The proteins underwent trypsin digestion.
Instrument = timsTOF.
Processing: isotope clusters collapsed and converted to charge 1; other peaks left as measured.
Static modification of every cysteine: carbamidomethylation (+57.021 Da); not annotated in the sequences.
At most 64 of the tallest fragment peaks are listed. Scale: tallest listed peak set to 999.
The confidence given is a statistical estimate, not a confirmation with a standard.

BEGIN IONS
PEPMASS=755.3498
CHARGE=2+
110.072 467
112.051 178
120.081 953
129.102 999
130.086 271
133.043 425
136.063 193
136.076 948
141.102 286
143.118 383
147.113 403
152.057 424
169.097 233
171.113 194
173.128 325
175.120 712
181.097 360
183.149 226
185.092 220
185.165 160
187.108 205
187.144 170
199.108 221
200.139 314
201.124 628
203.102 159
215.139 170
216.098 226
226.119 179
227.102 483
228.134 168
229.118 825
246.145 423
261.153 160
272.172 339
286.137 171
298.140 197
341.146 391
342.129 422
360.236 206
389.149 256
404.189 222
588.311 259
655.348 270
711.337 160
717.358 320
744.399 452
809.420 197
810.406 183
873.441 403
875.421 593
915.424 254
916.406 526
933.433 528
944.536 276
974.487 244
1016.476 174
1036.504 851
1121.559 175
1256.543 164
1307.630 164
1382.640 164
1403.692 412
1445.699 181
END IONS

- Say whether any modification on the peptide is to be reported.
  The answer is no.

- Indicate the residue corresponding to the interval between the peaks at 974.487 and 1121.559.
  It works out to 147.072, which fits phenylalanine (F) (residue mass 147.068).

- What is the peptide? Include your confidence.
  DLCFVGEDVDGKR, 0.90

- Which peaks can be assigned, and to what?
  175.120 y1; 360.236 y3; 875.421 y8; 974.487 y9; 1121.559 y10; 229.118 b2; 389.149 b3; 201.124 a2; 120.081 immonium F; 133.043 immonium C(cam)

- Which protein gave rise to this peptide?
  CTP synthase 2 (Ctps2, P70303), residues 496 to 508.

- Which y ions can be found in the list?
  y1, y3, y8, y9 and y10.